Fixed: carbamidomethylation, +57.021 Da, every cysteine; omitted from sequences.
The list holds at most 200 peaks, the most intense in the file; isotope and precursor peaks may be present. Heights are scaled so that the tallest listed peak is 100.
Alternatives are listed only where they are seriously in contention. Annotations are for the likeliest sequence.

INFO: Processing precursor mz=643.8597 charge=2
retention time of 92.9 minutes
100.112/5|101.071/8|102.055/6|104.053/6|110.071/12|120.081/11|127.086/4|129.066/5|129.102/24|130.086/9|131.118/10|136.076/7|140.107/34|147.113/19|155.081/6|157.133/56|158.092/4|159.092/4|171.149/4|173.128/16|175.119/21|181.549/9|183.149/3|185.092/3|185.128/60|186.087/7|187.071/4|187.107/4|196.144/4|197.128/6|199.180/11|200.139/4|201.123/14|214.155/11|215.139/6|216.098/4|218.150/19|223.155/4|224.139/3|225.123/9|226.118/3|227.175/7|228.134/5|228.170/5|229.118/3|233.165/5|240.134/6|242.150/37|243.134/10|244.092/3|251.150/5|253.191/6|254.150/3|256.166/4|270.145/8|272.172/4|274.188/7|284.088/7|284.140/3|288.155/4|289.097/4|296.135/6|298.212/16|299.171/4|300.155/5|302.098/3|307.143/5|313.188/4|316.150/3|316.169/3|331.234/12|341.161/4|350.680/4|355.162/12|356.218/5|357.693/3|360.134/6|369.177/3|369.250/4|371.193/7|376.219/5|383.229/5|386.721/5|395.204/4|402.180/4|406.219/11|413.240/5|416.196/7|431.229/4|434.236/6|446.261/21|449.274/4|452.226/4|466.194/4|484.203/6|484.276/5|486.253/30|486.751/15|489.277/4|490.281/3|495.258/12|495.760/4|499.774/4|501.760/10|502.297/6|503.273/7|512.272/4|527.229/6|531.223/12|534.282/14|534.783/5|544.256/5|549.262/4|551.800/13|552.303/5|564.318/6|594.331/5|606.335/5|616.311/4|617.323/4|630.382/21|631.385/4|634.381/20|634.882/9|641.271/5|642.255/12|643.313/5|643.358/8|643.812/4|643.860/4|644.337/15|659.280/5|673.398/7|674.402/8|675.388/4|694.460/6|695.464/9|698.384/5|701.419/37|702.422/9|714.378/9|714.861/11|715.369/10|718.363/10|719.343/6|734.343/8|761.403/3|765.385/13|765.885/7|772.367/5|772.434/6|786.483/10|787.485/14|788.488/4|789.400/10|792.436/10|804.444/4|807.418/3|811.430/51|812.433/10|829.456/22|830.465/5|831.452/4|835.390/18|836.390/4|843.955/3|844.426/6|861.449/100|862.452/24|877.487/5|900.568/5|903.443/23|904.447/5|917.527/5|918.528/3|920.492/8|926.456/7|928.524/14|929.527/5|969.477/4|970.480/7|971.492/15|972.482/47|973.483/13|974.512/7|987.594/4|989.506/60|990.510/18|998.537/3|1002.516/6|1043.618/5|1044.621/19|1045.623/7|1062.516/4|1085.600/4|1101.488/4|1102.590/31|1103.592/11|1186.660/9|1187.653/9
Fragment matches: y1 147.113 | y2 218.150 | y3 331.234 | y4 446.261 | y5 630.382 | y6 701.419 | y7 861.449 | y7(2+) 431.229 | y8 989.506 | y8(2+) 495.258 | y9 1102.590 | y9(2+) 551.800 | b2 185.128 | b3 298.212 | y1-H2O 129.102 | y1-NH3 130.086 | y2-H2O 200.139 | y2-NH3 201.123 | y7-NH3 844.426 | y8-H2O 971.492 | y8-NH3 972.482 | y8-H2O(2+) 486.253 | a2 157.133 | p(2+) 643.860 | internal-LI-CO 199.180 | internal-IQ-CO 214.155 | internal-LI 227.175 | internal-AK[+56.0262]-CO 228.170 | internal-DI 229.118 | internal-IQ 242.150 | internal-AK[+56.0262] 256.166 | internal-QC 289.097 | internal-K[+56.0262]D 300.155 | internal-QCA 360.134 | internal-AK[+56.0262]D 371.193 | internal-IQC 402.180 | internal-K[+56.0262]DI 413.240 | internal-CAK[+56.0262] 416.196 | internal-AK[+56.0262]DI 484.276 | internal-CAK[+56.0262]D 531.223 | internal-QCAK[+56.0262] 544.256 | Imm-Q 101.071 | y8-H2O(2+) M+1 486.751 | y8(2+) M+1 495.760 | y9(2+) M+1 552.303 | y5 M+1 631.385 | y6 M+1 702.422 | y7 M+1 862.452 | y8-NH3 M+1 973.483 | y8 M+1 990.510 | y9 M+1 1103.592
Rank 1: ALIQCAK[+56.0262]DIAK
Estimated confidence: probable, 90%
Chemical formula: C56H99N15O17S
Explained intensity: 45%
Bond coverage: 9 of 10
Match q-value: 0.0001
Stretches of unproven order: A1-L2

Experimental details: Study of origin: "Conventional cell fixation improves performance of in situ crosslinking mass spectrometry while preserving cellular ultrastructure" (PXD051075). Organisms in this study: Escherichia coli and Homo sapiens. Experimental condition: strain: A549; material: cells; treatment: 4% formaldehyde fixation; dose: 1 mM labeling reagent; time: 30 min labeling; medium: Ham's F-12K with 10% FBS. The proteins underwent trypsin digestion. The fragmentation method was HCD, and the measurements were made on Orbitrap Eclipse.